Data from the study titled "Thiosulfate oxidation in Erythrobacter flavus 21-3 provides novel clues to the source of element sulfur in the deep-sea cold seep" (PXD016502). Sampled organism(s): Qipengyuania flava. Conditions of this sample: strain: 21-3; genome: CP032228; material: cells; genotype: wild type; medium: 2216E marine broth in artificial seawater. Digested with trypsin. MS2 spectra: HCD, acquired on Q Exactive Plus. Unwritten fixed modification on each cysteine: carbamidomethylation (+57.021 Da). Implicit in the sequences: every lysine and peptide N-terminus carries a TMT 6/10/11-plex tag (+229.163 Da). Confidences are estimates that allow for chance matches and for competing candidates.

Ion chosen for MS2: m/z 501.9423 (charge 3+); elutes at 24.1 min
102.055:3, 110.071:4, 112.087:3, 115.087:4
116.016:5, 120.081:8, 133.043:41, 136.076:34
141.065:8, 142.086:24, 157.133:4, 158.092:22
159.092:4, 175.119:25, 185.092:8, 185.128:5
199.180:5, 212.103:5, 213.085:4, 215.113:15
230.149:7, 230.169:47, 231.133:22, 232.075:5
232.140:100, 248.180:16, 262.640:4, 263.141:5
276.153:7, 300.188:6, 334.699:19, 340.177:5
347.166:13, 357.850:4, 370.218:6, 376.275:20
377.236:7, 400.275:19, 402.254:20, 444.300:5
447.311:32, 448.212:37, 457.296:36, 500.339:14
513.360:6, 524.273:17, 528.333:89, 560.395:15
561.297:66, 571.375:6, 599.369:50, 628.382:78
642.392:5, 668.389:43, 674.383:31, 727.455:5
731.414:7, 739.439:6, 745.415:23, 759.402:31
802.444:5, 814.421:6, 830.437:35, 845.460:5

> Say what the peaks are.
y1 175.119, y2 232.140, y3 347.166, y4 448.212, y5 561.297, y6 674.383, y7 745.415, b2 400.275, b3 457.296, b4 528.333, b5 599.369, b6 759.402, b7 830.437, y1-NH3 158.092, y2-NH3 215.113, a4 500.339, a5 571.375, a7 802.444, internal AL-CO 157.133, internal AL 185.128, internal AC 232.075, imm(R-NH3) 112.087, imm(C(cam)) 133.043, whole tag 230.169

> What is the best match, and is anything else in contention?
GLGAACALLTDGR
P(correct): 99%
Other possibilities: none close